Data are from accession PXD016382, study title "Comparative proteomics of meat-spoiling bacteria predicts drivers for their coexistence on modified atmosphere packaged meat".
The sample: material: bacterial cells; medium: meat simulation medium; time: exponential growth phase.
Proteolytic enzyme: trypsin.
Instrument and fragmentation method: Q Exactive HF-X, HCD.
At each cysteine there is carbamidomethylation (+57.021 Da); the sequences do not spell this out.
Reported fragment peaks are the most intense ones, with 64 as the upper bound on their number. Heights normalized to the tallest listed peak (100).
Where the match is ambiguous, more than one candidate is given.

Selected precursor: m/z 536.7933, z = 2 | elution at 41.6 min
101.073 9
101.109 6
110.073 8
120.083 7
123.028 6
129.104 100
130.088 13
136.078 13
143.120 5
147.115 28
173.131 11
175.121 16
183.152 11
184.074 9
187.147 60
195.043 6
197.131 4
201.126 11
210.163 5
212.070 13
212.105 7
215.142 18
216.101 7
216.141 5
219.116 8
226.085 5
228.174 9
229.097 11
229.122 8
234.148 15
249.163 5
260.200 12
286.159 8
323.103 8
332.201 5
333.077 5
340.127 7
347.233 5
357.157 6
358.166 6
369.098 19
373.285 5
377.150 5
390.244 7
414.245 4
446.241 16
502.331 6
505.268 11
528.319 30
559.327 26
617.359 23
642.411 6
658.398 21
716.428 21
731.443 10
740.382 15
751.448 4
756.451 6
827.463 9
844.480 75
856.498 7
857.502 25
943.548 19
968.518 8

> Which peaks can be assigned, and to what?
y1 = 147.115, y2 = 260.200, y3 = 373.285, y4 = 502.331, y5 = 617.359, y6 = 716.428, y7 = 844.480, b2 = 229.097, b3 = 357.157, y1-H2O = 129.104, y1-NH3 = 130.088, y7-NH3 = 827.463, b2-NH3 = 212.070, b3-NH3 = 340.127, int. DEL = 358.166, immonium Q = 101.073, immonium K = 101.109

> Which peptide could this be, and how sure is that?
NNQVDELLK (prob. 99%)
Probable co-eluting peptide: KVWVIGVDR (2+, m/z 536.33): y1 = 175.121, b2 = 228.174, y4 = 446.241, y5 = 559.327, y6 = 658.398, y8 = 943.548